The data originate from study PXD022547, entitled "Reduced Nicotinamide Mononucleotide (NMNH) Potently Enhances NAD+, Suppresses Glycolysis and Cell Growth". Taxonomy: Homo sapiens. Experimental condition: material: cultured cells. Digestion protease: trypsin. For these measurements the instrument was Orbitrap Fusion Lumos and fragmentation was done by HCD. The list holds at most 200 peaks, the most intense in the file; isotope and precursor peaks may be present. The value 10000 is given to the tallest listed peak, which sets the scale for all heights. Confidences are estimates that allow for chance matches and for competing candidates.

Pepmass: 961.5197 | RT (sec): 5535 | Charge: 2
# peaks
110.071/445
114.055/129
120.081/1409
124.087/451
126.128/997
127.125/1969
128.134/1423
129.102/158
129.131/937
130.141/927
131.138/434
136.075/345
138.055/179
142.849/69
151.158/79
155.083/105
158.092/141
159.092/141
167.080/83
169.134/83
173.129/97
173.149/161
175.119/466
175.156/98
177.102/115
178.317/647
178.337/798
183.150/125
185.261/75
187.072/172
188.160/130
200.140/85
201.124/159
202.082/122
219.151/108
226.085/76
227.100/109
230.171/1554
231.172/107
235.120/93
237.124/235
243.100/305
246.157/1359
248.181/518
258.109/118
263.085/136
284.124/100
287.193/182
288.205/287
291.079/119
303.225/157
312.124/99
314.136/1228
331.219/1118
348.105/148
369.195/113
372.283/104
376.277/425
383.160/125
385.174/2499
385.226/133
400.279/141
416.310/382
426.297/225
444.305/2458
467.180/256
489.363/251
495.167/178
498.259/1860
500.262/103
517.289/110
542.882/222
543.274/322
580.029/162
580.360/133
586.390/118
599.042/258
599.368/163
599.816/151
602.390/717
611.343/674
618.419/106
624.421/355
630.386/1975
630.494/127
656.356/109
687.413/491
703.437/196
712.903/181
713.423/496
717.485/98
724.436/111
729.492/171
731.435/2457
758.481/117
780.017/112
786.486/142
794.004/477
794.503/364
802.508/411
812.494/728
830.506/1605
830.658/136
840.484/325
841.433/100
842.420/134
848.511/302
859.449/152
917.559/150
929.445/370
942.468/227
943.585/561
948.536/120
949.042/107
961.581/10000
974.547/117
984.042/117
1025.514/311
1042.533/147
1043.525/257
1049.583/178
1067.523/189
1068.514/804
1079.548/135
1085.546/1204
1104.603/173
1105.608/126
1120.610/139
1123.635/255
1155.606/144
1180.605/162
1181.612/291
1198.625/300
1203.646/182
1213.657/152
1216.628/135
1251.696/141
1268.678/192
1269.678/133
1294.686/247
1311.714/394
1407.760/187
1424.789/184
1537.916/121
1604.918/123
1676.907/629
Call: [Acetyl]-AEAALLLLPEAAAERDAR (prob. 0.99)
Modified residues: acetylation on the N-terminus
Formula: C83H140N24O28
Error: -1.1 ppm
Share of listed intensity explained: 33%
Cleavages seen: 12 of 17
Taxon: Homo sapiens
Precursor neutral mass: 1921.025 Da
Residues the ladder does not order: P9-E10, A11-E14, R15-D16
Fragment ions:
b1	114.055
tag reporter	126.128
tag reporter	127.125
tag reporter	128.134
tag reporter	129.131
tag reporter	130.141
tag reporter	131.138
y1-NH3	158.092
y1	175.119
b2	243.100
y2	246.157
b3	314.136
b4	385.174
b5	498.259
y4-NH3	500.262
y4	517.289
y10++	543.274
y11++	599.816
b6	611.343
y12++	656.356
y13++	712.903
b7	724.436
y16++	840.484
y8-H2O	841.433
y8-NH3	842.420
y8	859.449
y10-H2O	1067.523
y10-NH3	1068.514
y10	1085.546
y11-H2O	1180.605
y11-NH3	1181.612
y11	1198.625
y12-NH3	1294.686
y12	1311.714
y13-NH3	1407.760
y13	1424.789
b16	1676.907